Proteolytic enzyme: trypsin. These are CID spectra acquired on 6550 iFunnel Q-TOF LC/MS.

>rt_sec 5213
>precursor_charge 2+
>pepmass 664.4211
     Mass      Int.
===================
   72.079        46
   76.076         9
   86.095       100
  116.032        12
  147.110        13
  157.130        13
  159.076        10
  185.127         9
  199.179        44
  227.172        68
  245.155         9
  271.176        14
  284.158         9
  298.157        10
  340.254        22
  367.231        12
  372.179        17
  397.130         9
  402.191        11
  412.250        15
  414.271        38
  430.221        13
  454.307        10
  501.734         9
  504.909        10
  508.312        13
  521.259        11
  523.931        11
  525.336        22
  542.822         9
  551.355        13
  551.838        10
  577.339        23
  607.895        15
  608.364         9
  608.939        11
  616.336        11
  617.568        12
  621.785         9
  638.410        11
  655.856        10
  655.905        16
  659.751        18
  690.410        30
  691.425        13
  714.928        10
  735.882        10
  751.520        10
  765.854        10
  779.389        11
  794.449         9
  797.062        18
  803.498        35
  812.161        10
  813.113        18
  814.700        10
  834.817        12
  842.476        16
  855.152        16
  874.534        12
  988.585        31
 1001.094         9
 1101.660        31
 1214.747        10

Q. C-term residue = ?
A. Lysine, written K.

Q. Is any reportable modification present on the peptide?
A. No modifications to list.

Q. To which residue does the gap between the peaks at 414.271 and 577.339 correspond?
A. Observed 163.068, residue mass 163.063, matched to tyrosine (Y).

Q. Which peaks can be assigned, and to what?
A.
immonium L/I: 86.095
y1: 147.110
AL internal: 185.127
a2: 199.179
b2: 227.172
b3: 340.254
LLNA internal: 412.250
y4: 414.271
b4: 454.307
b5-17: 508.312
b5: 525.336
y10-17^2+: 542.822
y5: 577.339
b6: 638.410
p-17^2+: 655.905
y6: 690.410
b7: 751.520
y7: 803.498
y8: 874.534
y9: 988.585
y10: 1101.660
y11: 1214.747

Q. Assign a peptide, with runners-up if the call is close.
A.
  LLLNALIYPGIK [99%]

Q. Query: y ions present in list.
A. y1, y4, y5, y6, y7, y8, y9, y10 and y11.